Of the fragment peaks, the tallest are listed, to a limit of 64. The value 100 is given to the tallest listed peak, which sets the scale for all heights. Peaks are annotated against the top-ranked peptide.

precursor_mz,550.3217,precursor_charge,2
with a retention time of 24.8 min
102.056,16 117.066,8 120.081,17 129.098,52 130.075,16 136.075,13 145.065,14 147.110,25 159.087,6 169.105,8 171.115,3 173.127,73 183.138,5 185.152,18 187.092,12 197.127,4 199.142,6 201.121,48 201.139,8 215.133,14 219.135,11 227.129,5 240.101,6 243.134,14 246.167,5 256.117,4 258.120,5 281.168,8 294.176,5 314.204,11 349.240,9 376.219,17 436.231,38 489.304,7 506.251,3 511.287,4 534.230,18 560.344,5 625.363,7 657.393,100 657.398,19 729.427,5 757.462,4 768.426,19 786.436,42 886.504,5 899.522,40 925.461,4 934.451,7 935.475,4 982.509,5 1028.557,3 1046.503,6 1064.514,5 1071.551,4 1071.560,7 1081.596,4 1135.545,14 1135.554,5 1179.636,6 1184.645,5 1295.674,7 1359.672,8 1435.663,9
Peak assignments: 376.219 = y4 | 489.304 = y5 | 560.344 = y6 | 657.393 = y7 | 786.436 = y8 | 899.522 = y9 | 201.121 = b2 | 314.204 = b3 | 768.426 = y8-H2O | 173.127 = a2 | 243.134 = int(IE) | 511.287 = int(PAITGA) | 102.056 = imm(E)
Assignment: SLIEPAITGAK (0.99)
Mods: none
Monoisotopic mass: 1098.6285 Da
Mass error: +0.3 ppm
Share of listed intensity explained: 45%
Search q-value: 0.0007

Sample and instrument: Peptides were produced with trypsin as the protease.